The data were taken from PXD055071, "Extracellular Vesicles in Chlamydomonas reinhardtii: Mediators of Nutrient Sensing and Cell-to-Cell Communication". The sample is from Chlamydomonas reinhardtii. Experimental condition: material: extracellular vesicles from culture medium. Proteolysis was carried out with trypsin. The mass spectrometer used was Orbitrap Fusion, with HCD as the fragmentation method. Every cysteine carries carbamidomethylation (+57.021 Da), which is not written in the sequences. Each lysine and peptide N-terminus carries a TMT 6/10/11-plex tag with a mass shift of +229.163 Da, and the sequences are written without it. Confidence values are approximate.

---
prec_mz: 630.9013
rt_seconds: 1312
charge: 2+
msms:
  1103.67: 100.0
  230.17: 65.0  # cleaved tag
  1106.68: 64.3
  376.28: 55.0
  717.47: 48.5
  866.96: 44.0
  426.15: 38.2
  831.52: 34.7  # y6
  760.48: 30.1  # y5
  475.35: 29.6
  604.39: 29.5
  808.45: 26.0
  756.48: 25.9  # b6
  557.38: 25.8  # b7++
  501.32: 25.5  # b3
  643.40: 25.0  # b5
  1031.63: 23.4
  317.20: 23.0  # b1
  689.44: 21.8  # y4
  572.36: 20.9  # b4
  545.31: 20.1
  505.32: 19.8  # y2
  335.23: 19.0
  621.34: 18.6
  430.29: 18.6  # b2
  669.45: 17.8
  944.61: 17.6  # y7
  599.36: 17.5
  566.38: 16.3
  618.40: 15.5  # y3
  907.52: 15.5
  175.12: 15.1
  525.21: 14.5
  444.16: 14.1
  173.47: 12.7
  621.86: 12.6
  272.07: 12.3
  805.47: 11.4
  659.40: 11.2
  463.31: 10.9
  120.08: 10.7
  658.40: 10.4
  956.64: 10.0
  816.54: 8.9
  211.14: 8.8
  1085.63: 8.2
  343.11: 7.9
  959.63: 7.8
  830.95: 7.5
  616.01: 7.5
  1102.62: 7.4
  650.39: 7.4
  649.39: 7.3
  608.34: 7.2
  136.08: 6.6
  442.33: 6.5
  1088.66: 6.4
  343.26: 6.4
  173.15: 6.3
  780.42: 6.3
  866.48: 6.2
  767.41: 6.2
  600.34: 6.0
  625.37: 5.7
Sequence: SLAAALKE
Reliability: 99%
Runners-up: none in contention
Modifications: only the fixed ones
Molecular formula: C51[13C]8H103N11[15N]2O16
Monoisotopic mass: 1259.7855 Da
Precursor mass error: +2.0 ppm
Explained intensity: 30%
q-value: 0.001
Precursor neutral mass: 1259.788 Da
Residues the ladder does not order: none